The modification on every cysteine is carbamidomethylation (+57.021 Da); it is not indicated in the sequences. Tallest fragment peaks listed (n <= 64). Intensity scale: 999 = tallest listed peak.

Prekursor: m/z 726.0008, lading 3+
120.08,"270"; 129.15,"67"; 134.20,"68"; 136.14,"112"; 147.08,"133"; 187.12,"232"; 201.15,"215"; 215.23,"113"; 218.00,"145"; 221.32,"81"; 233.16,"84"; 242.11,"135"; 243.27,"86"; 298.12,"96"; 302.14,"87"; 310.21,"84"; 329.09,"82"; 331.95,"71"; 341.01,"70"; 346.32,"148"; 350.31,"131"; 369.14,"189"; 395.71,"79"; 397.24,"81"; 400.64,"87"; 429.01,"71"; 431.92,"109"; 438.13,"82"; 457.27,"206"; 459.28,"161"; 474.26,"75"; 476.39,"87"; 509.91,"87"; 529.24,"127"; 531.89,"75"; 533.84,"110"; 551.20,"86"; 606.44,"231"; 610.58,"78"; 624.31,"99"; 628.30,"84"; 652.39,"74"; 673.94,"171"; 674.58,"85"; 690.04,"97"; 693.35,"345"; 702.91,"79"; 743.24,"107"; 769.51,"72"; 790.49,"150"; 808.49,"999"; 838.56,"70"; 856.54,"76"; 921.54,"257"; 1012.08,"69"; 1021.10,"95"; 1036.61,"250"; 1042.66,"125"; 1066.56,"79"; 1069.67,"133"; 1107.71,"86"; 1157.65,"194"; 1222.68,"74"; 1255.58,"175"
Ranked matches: {"LTLEGCS[Phospho]IDADIDSFIQAK": "high"}
Monoisotopic mass: 2174.9807 Da | Mass error: -0.0 ppm | Bond coverage: 12 of 18 | Organism: Homo sapiens | Residues the ladder does not order: L1-T2, L3-E4, G5-I8, D13-S14
Identified fragments:
808.49: y7
120.08: imm. F
921.54: y8
1036.61: y9
187.12: a2
606.44: y5
201.15: y2-NH3
457.27: b4
1157.65: b11-H3PO4
1255.58: b11
459.28: y4
790.49: y7-H2O
346.32: y3
218.00: y2
147.08: y1
1069.67: b9
215.23: b2
1107.71: y10
628.30: b11++
310.21: b3-H2O
702.91: y13-H3PO4++
856.54: b8-H3PO4
1222.68: y11
129.15: y1-H2O

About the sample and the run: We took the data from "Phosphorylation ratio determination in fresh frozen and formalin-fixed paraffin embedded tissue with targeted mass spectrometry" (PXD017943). Source organism: Homo sapiens. Recorded for this sample: material: formalin-fixed paraffin-embedded brain tissue; clinical group: glioblastoma multiforme. Data acquired on Orbitrap Fusion Lumos. Fragment tolerance: 0.5 m/z.